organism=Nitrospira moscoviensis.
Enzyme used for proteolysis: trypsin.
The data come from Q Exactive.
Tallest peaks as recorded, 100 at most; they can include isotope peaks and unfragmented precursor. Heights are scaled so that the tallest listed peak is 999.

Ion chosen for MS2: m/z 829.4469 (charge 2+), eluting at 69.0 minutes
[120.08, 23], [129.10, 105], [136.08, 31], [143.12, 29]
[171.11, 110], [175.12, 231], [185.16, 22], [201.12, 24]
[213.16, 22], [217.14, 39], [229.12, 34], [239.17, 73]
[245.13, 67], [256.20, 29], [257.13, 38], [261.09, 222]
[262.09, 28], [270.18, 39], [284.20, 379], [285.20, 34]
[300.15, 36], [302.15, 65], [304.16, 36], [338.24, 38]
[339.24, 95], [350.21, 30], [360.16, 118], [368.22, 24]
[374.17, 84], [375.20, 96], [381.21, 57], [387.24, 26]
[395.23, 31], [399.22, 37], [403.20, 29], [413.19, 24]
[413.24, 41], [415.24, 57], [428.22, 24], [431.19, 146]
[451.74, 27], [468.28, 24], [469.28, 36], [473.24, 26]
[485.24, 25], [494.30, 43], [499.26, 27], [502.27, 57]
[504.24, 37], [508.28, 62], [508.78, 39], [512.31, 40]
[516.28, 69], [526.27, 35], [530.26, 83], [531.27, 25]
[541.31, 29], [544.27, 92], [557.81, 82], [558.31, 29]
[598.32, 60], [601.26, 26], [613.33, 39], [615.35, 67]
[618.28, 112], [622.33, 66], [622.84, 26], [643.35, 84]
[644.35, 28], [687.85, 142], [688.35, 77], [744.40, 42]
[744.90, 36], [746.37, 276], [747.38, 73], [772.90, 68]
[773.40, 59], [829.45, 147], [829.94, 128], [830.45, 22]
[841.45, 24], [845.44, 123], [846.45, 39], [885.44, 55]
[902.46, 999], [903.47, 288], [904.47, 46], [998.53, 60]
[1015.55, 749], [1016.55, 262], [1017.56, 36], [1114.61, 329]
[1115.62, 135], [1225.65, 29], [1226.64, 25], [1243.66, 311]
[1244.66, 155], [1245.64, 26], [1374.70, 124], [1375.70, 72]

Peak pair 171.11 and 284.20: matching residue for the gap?
gap=113.09; residue=leucine or isoleucine (L/I); residue mass=113.08

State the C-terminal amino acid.
Arginine, i.e. R.

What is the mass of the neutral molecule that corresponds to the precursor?
Result 1656.879 Da; calc: (m/z − 1.00728) × 2.

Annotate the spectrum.
143.12 (a2) | 171.11 (b2) | 175.12 (y1) | 185.16 (int VL-CO) | 201.12 (int EV-CO) | 213.16 (int VL) | 217.14 (int LM-CO) | 229.12 (int EV) | 245.13 (int LM) | 256.20 (a3) | 261.09 (int ME) | 262.09 (int ME M+1) | 270.18 (int VLG) | 284.20 (b3) | 285.20 (b3 M+1) | 302.15 (int GLM) | 304.16 (y2) | 360.16 (int MEV) | 374.17 (int LME) | 375.20 (y3) | 387.24 (a4) | 399.22 (int EVLG) | 415.24 (b4) | 431.19 (int GLME) | 451.74 (y8++) | 473.24 (int LMEV) | 504.24 (y4) | 508.28 (y9++) | 508.78 (y9++ M+1) | 516.28 (a5) | 526.27 (b5-H2O) | 544.27 (b5) | 557.81 (y10++) | 558.31 (y10++ M+1) | 601.26 (y5-NH3) | 615.35 (a6) | 618.28 (y5) | 622.33 (y11++) | 643.35 (b6) | 644.35 (b6 M+1) | 687.85 (y12++) | 688.35 (y12++ M+1) | 744.40 (y13++) | 744.90 (y13++ M+1) | 746.37 (y6) | 747.38 (y6 M+1) | 772.90 (y14++) | 773.40 (y14++ M+1) | 829.45 (p++) | 829.94 (p++ M+1) | 830.45 (p++ M+2) | 845.44 (y7) | 846.45 (y7 M+1) | 885.44 (y8-NH3) | 902.46 (y8) | 903.47 (y8 M+1) | 904.47 (y8 M+2) | 998.53 (y9-NH3) | 1015.55 (y9) | 1016.55 (y9 M+1) | 1017.56 (y9 M+2) | 1114.61 (y10) | 1115.62 (y10 M+1) | 1225.65 (y11-H2O) | 1243.66 (y11) | 1244.66 (y11 M+1) | 1374.70 (y12) | 1375.70 (y12 M+1)

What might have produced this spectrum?
LGLMEVLGVKNEAER
Confidence in the match: 99%

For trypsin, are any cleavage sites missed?
The sequence shows 1: after K10.